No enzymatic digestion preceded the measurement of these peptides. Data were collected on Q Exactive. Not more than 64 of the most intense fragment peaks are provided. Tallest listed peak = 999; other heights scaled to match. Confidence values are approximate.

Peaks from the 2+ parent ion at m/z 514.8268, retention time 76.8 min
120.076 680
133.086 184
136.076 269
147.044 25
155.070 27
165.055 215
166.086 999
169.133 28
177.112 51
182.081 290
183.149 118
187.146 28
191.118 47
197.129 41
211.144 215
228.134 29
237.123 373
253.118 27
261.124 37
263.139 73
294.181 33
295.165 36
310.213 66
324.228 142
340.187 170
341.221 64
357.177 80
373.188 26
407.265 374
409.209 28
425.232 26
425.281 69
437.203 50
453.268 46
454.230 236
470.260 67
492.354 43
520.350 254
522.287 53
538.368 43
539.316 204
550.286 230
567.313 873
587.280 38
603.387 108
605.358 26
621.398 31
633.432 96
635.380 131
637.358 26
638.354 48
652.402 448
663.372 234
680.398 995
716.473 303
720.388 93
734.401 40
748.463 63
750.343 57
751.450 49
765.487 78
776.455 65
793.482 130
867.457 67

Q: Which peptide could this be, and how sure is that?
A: LPVPLLTIY [99%]

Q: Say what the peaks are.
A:
136.076: Imm-Y
182.081: y1
183.149: a2
211.144: b2
294.181: PVP internal
295.165: y2
310.213: b3
324.228: PLL internal
407.265: b4
492.354: a5
520.350: b5
621.398: PVPLLT internal
633.432: b6
716.473: b7-H2O